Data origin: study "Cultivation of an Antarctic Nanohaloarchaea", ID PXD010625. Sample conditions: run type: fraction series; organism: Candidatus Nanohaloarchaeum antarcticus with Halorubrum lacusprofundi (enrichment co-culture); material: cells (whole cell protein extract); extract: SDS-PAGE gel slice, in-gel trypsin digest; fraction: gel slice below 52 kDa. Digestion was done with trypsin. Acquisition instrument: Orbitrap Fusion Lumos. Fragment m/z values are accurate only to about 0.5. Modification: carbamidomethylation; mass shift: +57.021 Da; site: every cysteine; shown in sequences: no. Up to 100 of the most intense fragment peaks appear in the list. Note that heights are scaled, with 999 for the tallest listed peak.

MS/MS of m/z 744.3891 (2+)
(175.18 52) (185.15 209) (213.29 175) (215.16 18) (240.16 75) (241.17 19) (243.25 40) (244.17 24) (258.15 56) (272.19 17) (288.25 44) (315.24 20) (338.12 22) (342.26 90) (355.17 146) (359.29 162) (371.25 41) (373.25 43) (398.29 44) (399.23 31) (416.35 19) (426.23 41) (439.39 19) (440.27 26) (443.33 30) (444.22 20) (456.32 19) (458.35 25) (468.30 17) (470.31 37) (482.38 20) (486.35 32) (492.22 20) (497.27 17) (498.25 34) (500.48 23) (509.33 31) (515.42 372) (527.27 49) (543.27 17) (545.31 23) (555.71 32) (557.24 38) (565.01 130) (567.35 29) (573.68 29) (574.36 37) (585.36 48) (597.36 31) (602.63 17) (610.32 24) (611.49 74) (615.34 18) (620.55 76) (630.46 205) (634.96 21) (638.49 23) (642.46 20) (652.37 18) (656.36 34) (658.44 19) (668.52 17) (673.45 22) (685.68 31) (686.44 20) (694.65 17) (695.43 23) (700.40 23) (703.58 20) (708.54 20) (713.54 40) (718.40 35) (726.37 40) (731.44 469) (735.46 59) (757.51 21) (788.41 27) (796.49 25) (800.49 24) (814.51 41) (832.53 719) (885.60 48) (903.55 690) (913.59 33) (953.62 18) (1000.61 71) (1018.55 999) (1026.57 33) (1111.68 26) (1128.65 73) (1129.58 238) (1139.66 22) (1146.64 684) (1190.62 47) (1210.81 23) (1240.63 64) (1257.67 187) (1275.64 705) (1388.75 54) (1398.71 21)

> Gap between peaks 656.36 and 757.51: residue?
Difference 101.15, in line with threonine (T) (residue mass 101.05).

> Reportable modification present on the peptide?
Negative.

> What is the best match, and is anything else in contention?
VLEQDATTDGVAIR
Certainty: almost certain
Alternative assignments: none found

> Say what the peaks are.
{"175.18": "y1+", "185.15": "a2+", "213.29": "b2+", "288.25": "y2+", "342.26": "b3+", "359.29": "y3+", "458.35": "y4+", "470.31": "b4+", "515.42": "y5+", "565.01": "y11-H2O++", "567.35": "b5-H2O+", "585.36": "b5+", "630.46": "y6+", "656.36": "b6+", "713.54": "y7-H2O+", "731.44": "y7+", "735.46": "precursor-H2O++", "757.51": "b7+", "814.51": "y8-H2O+", "832.53": "y8+", "885.60": "y9-H2O+", "903.55": "y9+", "1000.61": "y10-H2O+", "1018.55": "y10+", "1111.68": "b11-H2O+", "1128.65": "y11-H2O+", "1129.58": "b11+", "1146.64": "y11+", "1257.67": "y12-H2O+", "1275.64": "y12+", "1388.75": "y13+"}

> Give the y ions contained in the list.
y1, y2, y3, y4, y5, y6, y7, y8, y9, y10, y11, y12 and y13.

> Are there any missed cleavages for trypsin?
No missed cleavages.